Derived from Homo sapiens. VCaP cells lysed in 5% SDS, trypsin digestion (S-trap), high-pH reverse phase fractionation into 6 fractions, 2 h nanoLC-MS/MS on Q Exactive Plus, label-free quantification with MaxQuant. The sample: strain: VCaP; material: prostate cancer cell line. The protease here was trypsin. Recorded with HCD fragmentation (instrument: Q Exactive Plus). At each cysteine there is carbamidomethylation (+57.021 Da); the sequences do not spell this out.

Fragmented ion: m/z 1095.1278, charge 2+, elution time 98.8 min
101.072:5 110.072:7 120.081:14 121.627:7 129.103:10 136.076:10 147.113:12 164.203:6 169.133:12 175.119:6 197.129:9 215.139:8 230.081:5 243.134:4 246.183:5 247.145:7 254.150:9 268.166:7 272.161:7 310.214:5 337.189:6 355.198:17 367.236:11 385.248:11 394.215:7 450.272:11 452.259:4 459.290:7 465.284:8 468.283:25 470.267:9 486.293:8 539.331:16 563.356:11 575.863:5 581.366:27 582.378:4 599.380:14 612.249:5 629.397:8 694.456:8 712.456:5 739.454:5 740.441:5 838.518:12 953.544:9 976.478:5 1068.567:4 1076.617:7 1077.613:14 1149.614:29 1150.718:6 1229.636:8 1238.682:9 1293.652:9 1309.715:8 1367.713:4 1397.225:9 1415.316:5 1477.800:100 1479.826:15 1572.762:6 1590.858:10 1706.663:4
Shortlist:
1. TLSALLLPAAGLDDVSLPVAPR 0.99
Modified residues: none | Precursor error: -2.6 ppm | Matched intensity: 50% | Bond coverage: 12 of 21 | From protein: Ras GTPase-activating-like protein IQGAP3 (IQGAP3, Q86VI3) | Residues: 543-564 | Species: Homo sapiens
Annotation: 175.12 y1; 539.33 y5; 739.45 y7; 838.52 y8; 953.54 y9; 1068.57 y10; 1238.68 y12; 1309.72 y13; 1477.80 y15; 215.14 b2; 486.29 b5; 599.38 b6; 712.46 b7; 197.13 b2-18; 355.20 b4-18; 468.28 b5-18; 581.37 b6-18; 694.46 b7-18; 254.15 internal LSA-18; 268.17 internal PVA; 272.16 internal LSA; 310.21 internal LPV; 385.25 internal LSAL